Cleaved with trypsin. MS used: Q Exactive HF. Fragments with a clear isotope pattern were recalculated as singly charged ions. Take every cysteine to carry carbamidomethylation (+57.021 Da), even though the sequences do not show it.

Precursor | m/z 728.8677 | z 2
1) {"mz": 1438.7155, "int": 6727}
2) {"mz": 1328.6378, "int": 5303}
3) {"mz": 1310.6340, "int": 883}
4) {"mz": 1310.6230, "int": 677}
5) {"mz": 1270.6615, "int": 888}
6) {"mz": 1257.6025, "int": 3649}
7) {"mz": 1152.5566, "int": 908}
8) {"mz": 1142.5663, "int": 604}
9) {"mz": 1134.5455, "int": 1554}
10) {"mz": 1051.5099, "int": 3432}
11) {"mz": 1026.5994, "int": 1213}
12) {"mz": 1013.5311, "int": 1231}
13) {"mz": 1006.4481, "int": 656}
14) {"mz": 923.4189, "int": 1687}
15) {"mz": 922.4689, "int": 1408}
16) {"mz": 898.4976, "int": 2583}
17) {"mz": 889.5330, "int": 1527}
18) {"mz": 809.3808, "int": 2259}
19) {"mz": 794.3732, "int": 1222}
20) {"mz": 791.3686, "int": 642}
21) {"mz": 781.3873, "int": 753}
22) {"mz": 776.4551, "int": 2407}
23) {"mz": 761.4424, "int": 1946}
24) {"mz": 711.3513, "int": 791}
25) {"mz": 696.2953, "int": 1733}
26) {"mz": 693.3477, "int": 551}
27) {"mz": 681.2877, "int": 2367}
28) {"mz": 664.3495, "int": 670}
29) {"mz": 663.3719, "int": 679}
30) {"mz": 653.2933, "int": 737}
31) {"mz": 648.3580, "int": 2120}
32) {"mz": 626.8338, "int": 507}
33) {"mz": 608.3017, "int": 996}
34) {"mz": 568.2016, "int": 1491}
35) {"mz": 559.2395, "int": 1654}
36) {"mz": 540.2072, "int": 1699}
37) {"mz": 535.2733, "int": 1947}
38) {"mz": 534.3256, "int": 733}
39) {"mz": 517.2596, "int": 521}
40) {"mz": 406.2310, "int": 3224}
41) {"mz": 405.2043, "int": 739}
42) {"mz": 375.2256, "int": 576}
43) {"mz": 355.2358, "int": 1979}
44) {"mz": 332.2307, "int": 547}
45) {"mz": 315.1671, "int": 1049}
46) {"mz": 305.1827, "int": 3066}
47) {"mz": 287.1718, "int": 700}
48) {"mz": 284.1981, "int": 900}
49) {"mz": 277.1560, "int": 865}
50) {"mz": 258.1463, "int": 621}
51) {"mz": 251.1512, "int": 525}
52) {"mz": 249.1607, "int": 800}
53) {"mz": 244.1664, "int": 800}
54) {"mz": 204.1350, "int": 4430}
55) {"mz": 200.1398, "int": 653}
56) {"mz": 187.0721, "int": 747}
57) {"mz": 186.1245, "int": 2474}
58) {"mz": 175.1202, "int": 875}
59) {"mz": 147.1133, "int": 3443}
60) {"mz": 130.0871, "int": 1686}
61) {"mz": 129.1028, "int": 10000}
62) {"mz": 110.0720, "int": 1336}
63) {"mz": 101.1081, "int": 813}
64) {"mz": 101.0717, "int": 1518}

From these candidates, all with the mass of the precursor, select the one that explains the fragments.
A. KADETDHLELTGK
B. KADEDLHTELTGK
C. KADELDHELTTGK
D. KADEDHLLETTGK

D. Matched b and y ion counts: 11 for A, 15 for B, 15 for C and 21 for D.

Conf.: near certain, 99%
Peak assignments:
ion	m/z
y(1)-H2O	129.1028
y(12)	1328.6378
y(2)	204.1350
y(11)	1257.6025
y(1)	147.1133
b(9)	1051.5099
y(4)	406.2310
y(3)	305.1827
y(8)	898.4976
y(2)-H2O	186.1245
b(7)	809.3808
y(6)	648.3580
y(5)	535.2733
y(7)	761.4424
b(6)	696.2953
y(1)-NH3	130.0871
b(5)	559.2395
b(10)-H2O	1134.5455
b(8)	922.4689
imm(H)	110.0720
y(9)	1013.5311
b(3)	315.1671
b(10)	1152.5566
a(1)	101.1081
a(7)	781.3873
AD internal	187.0721
a(3)	287.1718
b(12)	1310.6230
b(2)	200.1398
b(7)-H2O	791.3686
y(10)	1142.5663
HL internal	251.1512
y(5)-H2O	517.2596